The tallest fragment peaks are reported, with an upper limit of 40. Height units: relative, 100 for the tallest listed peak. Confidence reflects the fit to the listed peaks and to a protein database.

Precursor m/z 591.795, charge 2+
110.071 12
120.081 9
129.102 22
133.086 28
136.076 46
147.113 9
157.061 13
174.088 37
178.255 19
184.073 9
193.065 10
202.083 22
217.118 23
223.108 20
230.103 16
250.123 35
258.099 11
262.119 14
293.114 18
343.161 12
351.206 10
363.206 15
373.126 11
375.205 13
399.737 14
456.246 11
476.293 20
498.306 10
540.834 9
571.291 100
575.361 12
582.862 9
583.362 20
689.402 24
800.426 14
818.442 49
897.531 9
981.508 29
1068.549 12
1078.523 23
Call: NSYENVLICK
Conf.: confident, 99%
Other possibilities: none in contention
Modifications: none
Theoretical neutral mass: 1181.5751 Da
Explained intensity: 49%
Cleavages seen: 9 of 9
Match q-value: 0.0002
Organism: Homo sapiens
Precursor neutral mass: 1181.575 Da
Labelled peaks:
ion	m/z
y1-H2O+	129.102
imm(Y)	136.076
y1+	147.113
a2+	174.088
b2-H2O+	184.073
b2+	202.083
y2+	250.123
internal YE	293.114
internal ENV	343.161
y3+	363.206
internal ENVL	456.246
y4+	476.293
y5+	575.361
y6+	689.402
y7-H2O+	800.426
y7+	818.442
y8+	981.508
y9+	1068.549

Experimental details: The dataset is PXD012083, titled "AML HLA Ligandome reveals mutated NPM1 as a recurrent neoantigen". The specimen is from Homo sapiens. The sample: clinical group: acute myeloid leukemia; extract: HLA-bound peptides (immunoprecipitation). The analysis was done without digesting the sample with a protease. Fragmentation: HCD.